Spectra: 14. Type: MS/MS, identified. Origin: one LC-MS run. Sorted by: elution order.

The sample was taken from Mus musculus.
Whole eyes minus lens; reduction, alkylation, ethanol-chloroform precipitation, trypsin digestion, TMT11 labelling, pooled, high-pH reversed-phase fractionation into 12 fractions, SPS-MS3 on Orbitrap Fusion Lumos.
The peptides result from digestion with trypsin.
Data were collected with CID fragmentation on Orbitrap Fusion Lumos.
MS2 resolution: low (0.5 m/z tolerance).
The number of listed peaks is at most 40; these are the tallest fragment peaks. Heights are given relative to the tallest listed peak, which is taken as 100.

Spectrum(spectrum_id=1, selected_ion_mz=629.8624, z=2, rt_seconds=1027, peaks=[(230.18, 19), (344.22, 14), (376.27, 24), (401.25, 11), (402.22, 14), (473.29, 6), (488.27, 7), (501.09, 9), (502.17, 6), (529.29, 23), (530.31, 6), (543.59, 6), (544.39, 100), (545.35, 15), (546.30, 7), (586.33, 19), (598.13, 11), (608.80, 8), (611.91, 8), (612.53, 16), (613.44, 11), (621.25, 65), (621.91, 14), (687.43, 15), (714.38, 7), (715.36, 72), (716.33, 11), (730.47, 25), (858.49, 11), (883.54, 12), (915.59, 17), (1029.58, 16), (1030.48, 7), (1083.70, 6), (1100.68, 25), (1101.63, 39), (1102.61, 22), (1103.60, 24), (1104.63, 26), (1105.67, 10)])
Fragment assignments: 376.27 = y1, 544.39 = y3, 730.47 = y5, 858.49 = y6, 915.59 = y7, 344.22 = b1, 401.25 = b2, 529.29 = b3, 586.33 = b4, 715.36 = b5, 883.54 = b7, 621.25 = p-18^2+, 530.31 = b3 isotope, 545.35 = y3 isotope, 716.33 = b5 isotope
Proposed sequence: (tmt)-NGQGEPAK(tmt) [0.99]
PTMs: a TMT 6/10/11-plex tag on the N-terminus and a TMT 6/10/11-plex tag on K8; Precursor error: +1.5 ppm; Matched intensity: 55%; From protein: Peptidyl-prolyl cis-trans isomerase NIMA-interacting 1 (Pin1, Q9QUR7)

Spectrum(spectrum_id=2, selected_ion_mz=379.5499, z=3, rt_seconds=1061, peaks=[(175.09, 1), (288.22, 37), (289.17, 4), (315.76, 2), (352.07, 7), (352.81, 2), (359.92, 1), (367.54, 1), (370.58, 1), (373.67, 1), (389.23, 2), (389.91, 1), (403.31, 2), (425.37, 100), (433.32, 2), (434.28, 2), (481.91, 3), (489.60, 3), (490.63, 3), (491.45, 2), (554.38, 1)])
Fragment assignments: 288.22 = y2, 425.37 = b5^2+, 481.91 = b6^2+
Proposed sequence: (tmt)-RQGYDLR [0.90]
PTMs: a TMT 6/10/11-plex tag on the N-terminus; Precursor error: -2.0 ppm; Matched intensity: 78%; From protein: Nebulin (Neb, A0A571BF58)

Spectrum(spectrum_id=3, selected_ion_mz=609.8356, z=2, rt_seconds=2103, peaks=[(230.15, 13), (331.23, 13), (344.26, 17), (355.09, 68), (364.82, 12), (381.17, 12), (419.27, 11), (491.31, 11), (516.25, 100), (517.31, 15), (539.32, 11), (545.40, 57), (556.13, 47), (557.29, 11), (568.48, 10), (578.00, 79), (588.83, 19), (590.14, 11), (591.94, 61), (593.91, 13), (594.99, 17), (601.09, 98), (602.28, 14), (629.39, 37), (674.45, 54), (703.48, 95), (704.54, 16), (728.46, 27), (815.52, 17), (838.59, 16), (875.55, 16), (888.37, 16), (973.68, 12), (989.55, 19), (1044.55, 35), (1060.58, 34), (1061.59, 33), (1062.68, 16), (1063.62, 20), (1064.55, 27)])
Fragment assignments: 491.31 = y5, 703.48 = y7, 875.55 = y9, 344.26 = b1, 516.25 = b3, 629.39 = b4, 728.46 = b5, 815.52 = b6, 973.68 = b8, 1044.55 = b9, 601.09 = p-18^2+, 517.31 = b3 isotope, 704.54 = y7 isotope
Proposed sequence: (tmt)-NGDIVSSAAR [0.99]
PTMs: a TMT 6/10/11-plex tag on the N-terminus; Precursor error: -0.0 ppm; Matched intensity: 41%; From protein: Coagulation factor XIII B chain (F13b, Q07968)

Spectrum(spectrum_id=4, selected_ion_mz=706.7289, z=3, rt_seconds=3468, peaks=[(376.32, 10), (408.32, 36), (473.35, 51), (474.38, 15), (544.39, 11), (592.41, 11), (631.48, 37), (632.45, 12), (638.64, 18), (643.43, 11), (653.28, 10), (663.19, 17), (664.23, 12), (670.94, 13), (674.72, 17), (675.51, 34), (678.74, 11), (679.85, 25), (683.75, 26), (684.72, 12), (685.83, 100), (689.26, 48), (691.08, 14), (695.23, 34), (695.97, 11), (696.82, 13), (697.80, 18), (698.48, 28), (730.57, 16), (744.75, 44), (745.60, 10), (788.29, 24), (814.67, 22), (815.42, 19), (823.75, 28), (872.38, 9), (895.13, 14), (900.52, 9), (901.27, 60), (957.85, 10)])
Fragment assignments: 376.32 = y1, 473.35 = y2, 544.39 = y3, 631.48 = y4, 730.57 = y5, 638.64 = b11^2+, 695.23 = b12^2+, 744.75 = b13^2+, 788.29 = b14^2+, 823.75 = b15^2+, 872.38 = b16^2+, 814.67 = b15-18^2+, 474.38 = y2 isotope, 632.45 = y4 isotope
Proposed sequence: (tmt)-RPAM(ox)GSASQGSLVSAPK(tmt) [0.90]
PTMs: a TMT 6/10/11-plex tag on the N-terminus, oxidation on M4 and a TMT 6/10/11-plex tag on K17; Precursor error: -0.9 ppm; Matched intensity: 36%; From protein: Calmodulin-lysine N-methyltransferase (Camkmt, Q3U2J5)

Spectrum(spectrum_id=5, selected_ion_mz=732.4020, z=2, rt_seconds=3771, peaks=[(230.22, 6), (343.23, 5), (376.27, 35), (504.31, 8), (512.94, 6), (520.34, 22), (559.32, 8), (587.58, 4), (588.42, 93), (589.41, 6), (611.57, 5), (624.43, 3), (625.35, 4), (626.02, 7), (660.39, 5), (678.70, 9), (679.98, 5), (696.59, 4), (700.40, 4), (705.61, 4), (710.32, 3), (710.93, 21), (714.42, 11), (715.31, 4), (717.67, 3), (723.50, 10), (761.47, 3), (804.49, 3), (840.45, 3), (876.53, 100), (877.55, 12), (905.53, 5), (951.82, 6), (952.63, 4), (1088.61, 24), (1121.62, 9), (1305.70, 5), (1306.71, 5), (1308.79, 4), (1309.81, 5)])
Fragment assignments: 376.27 = y1, 588.42 = y3, 804.49 = y5, 905.53 = y6, 1121.62 = y8, 559.32 = b3, 660.39 = b4, 761.47 = b5, 876.53 = b6, 1088.61 = b8, 723.50 = p-18^2+, 589.41 = y3 isotope, 877.55 = b6 isotope
Proposed sequence: (tmt)-LSETTDPDK(tmt) [0.99]
PTMs: a TMT 6/10/11-plex tag on the N-terminus and a TMT 6/10/11-plex tag on K9; Precursor error: -1.8 ppm; Matched intensity: 64%; From protein: Cysteine--tRNA ligase, cytoplasmic (Cars1, Q9ER72)

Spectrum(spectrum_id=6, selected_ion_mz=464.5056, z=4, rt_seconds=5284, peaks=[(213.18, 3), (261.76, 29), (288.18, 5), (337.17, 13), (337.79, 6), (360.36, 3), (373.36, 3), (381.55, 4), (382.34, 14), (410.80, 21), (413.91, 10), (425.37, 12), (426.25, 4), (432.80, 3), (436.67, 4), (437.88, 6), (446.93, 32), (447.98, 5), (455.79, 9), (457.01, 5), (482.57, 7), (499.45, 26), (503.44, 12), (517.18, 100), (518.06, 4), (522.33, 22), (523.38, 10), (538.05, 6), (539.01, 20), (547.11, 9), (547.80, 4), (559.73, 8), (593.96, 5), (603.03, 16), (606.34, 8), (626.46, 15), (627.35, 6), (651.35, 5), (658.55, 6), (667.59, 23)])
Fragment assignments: 288.18 = y2, 425.37 = y3, 522.33 = y4, 261.76 = y4^2+, 651.35 = y5, 482.57 = y8^2+, 547.11 = y9^2+, 410.80 = y10^3+, 626.46 = b4, 382.34 = b5^2+, 446.93 = b6^2+, 503.44 = b7^2+, 539.01 = b8^2+, 603.03 = b9^2+, 667.59 = b10^2+, 426.25 = y3 isotope, 523.38 = y4 isotope, 627.35 = b4 isotope
Proposed sequence: (tmt)-APLDHELAQEPHLR [0.99]
PTMs: a TMT 6/10/11-plex tag on the N-terminus; Precursor error: -1.0 ppm; Matched intensity: 52%; From protein: Chloride intracellular channel protein 3 (Clic3, Q9D7P7)

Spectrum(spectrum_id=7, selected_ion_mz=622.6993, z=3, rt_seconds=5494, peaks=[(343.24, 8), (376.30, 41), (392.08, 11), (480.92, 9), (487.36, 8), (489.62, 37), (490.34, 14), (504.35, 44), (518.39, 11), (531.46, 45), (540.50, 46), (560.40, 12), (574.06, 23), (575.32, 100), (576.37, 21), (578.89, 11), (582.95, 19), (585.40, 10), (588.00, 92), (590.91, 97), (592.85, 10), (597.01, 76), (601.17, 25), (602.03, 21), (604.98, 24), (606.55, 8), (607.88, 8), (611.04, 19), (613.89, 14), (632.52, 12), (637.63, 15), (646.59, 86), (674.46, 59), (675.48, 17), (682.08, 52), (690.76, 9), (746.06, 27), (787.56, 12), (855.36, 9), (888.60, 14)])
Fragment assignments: 376.30 = y1, 504.35 = y2, 575.32 = y3, 674.46 = y4, 787.56 = y5, 888.60 = y6, 343.24 = b1, 489.62 = b7^2+, 540.50 = b8^2+, 597.01 = b9^2+, 646.59 = b10^2+, 682.08 = b11^2+, 746.06 = b12^2+, 487.36 = y2-17, 480.92 = b7-18^2+, 531.46 = b8-18^2+, 588.00 = b9-18^2+, 576.37 = y3 isotope, 675.48 = y4 isotope
Proposed sequence: (tmt)-LPGHTQDTLVAQK(tmt) [0.99]
PTMs: a TMT 6/10/11-plex tag on the N-terminus and a TMT 6/10/11-plex tag on K13; Precursor error: -0.8 ppm; Matched intensity: 68%; From protein: Choline O-acetyltransferase (Chat, Q03059)

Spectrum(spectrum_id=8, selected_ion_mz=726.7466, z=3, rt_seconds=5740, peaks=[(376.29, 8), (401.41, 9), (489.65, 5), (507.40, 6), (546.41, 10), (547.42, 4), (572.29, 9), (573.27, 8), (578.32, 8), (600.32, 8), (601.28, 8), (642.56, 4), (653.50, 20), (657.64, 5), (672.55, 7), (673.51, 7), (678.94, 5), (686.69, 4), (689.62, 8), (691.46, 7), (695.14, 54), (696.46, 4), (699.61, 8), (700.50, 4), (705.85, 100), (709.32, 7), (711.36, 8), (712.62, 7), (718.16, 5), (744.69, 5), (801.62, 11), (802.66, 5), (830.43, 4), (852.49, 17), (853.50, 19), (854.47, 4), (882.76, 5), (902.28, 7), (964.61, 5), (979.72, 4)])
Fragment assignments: 376.29 = y1, 578.32 = y3, 691.46 = y4, 689.62 = y10^2+, 801.62 = b3, 401.41 = b3^2+, 572.29 = b6^2+, 802.66 = b3 isotope
Proposed sequence: (tmt)-TK(tmt)LPPM(ox)SEELSDK(tmt) [0.90]
PTMs: a TMT 6/10/11-plex tag on the N-terminus, a TMT 6/10/11-plex tag on K2, oxidation on M6 and a TMT 6/10/11-plex tag on K13; Precursor error: -1.9 ppm; Matched intensity: 15%; From protein: Laminin subunit alpha-2 (Lama2, Q60675)

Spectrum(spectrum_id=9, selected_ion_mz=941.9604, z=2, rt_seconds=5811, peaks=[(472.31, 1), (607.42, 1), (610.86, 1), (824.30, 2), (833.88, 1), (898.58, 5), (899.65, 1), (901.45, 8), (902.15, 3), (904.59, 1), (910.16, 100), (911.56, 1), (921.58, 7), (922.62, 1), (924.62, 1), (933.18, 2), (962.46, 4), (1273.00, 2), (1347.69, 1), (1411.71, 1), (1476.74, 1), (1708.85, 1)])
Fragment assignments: 607.42 = y5, 921.58 = y8, 472.31 = b2, 962.46 = b6, 1708.85 = b13, 922.62 = y8 isotope
Proposed sequence: (tmt)-IENNM(ox)DQSVGFVER [0.90]
PTMs: a TMT 6/10/11-plex tag on the N-terminus and oxidation on M5; Precursor error: -1.7 ppm; Matched intensity: 11%

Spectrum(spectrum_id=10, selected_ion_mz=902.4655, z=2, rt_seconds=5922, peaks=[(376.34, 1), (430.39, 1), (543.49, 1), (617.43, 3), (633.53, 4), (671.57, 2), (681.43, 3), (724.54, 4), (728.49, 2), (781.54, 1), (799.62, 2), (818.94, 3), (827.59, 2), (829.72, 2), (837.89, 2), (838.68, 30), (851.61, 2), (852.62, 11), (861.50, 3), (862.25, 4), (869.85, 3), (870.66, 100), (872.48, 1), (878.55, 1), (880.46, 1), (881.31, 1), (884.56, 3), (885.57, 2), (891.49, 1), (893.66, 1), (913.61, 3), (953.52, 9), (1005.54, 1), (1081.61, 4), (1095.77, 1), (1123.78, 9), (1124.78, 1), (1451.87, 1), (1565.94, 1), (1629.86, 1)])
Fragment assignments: 681.43 = y5, 430.39 = b2, 543.49 = b3, 671.57 = b4, 799.62 = b5, 913.61 = b6, 1123.78 = b8, 781.54 = b5-18, 1124.78 = b8 isotope
Proposed sequence: (tmt)-TVLQQNPIPM(ox)M(ox)DR [0.90]
PTMs: a TMT 6/10/11-plex tag on the N-terminus, oxidation on M10 and oxidation on M11; Precursor error: -3.2 ppm; Matched intensity: 10%; From protein: Rod cGMP-specific 3',5'-cyclic phosphodiesterase subunit alpha (Pde6a, P27664)

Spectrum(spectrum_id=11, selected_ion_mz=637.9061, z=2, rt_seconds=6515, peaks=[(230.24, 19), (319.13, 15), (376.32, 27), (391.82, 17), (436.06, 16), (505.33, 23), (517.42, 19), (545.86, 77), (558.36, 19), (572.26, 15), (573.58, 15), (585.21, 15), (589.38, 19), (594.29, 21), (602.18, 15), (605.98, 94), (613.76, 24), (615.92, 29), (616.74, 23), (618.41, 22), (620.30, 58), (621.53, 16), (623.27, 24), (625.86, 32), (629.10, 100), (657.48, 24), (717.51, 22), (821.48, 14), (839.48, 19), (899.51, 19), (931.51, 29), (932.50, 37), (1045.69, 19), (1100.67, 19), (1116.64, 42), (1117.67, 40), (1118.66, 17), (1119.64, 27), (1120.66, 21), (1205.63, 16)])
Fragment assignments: 376.32 = y1, 505.33 = y2, 618.41 = y3, 717.51 = y4, 931.51 = y6, 558.36 = b3, 657.48 = b4, 899.51 = b6, 629.10 = p-18^2+
Proposed sequence: (tmt)-NTLVLEK(tmt) [0.98]
PTMs: a TMT 6/10/11-plex tag on the N-terminus and a TMT 6/10/11-plex tag on K7; Precursor error: -2.7 ppm; Matched intensity: 25%; From protein: Protein mono-ADP-ribosyltransferase PARP14 (Parp14, Q2EMV9)

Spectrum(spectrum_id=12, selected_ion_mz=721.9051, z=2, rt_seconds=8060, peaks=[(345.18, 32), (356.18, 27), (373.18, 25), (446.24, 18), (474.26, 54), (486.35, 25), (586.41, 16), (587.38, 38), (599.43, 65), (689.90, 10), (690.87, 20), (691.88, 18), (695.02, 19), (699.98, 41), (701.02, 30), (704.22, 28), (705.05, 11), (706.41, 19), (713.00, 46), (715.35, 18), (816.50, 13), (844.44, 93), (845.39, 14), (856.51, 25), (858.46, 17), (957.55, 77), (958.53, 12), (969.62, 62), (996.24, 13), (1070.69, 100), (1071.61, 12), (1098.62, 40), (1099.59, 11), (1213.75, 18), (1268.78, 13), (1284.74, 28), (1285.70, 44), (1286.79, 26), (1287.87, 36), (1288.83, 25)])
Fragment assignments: 373.18 = y3, 486.35 = y4, 599.43 = y5, 856.51 = y7, 969.62 = y8, 1098.62 = y9, 345.18 = b1, 474.26 = b2, 587.38 = b3, 715.35 = b4, 844.44 = b5, 957.55 = b6, 1070.69 = b7, 1268.78 = b9, 356.18 = y3-17, 446.24 = a2, 816.50 = a5, 713.00 = p-18^2+, 845.39 = b5 isotope, 958.53 = b6 isotope, 1071.61 = b7 isotope, 1099.59 = y9 isotope
Proposed sequence: (tmt)-DEIQEILPTR [0.99]
PTMs: a TMT 6/10/11-plex tag on the N-terminus; Precursor error: -1.6 ppm; Matched intensity: 66%; From protein: Rod cGMP-specific 3',5'-cyclic phosphodiesterase subunit beta (Pde6b, P23440)

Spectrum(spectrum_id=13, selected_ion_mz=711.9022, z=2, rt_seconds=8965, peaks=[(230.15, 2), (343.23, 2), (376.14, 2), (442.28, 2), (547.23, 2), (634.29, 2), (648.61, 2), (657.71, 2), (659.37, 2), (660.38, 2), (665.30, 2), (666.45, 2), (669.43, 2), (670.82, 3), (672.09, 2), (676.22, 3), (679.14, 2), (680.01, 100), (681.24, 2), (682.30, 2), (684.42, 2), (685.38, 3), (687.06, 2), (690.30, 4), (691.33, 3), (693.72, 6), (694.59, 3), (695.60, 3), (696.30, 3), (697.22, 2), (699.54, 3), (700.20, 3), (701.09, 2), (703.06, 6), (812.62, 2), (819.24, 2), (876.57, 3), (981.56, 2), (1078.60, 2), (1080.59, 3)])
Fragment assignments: 981.56 = y8, 1080.59 = y9, 703.06 = p-18^2+
Proposed sequence: (tmt)-LVSSLM(ox)PFQR [0.90]
PTMs: a TMT 6/10/11-plex tag on the N-terminus and oxidation on M6; Precursor error: -0.4 ppm; Matched intensity: 6%; From protein: SWI/SNF-related matrix-associated actin-dependent regulator of chromatin subfamily A-like protein 1 (Smarcal1, Q8BJL0)

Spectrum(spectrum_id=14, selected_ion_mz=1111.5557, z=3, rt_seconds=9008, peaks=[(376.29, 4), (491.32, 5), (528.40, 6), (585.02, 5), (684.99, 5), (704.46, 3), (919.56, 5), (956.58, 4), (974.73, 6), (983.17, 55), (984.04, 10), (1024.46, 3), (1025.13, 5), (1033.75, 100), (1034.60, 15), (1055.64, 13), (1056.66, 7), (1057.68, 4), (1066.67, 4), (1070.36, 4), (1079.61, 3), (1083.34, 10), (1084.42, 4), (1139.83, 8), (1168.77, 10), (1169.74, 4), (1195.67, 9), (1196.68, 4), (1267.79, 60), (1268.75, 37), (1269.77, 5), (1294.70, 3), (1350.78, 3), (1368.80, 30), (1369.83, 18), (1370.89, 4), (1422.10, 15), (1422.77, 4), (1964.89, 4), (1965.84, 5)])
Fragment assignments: 376.29 = y1, 491.32 = y2, 704.46 = y4, 919.56 = y6, 1066.67 = y7, 1195.67 = y8, 1294.70 = y9, 1422.77 = y10, 1964.89 = y15, 983.17 = y15^2+, 1033.75 = y16^2+, 1083.34 = y17^2+, 1139.83 = y18^2+, 956.58 = b7, 1055.64 = b8, 528.40 = b8^2+, 1168.77 = b9, 585.02 = b9^2+, 1267.79 = b10, 1368.80 = b11, 684.99 = b11^2+, 1422.10 = b24^2+, 1024.46 = y16-18^2+, 1350.78 = b11-18, 1056.66 = b8 isotope, 1169.74 = b9 isotope, 1196.68 = y8 isotope, 1268.75 = b10 isotope, 1369.83 = b11 isotope, 1965.84 = y15 isotope
Proposed sequence: (tmt)-LPADSENVLVTPSQDDQVEM(ox)SQNVDK(tmt) [0.99]
PTMs: a TMT 6/10/11-plex tag on the N-terminus, oxidation on M20 and a TMT 6/10/11-plex tag on K26; Precursor error: -1.3 ppm; Matched intensity: 88%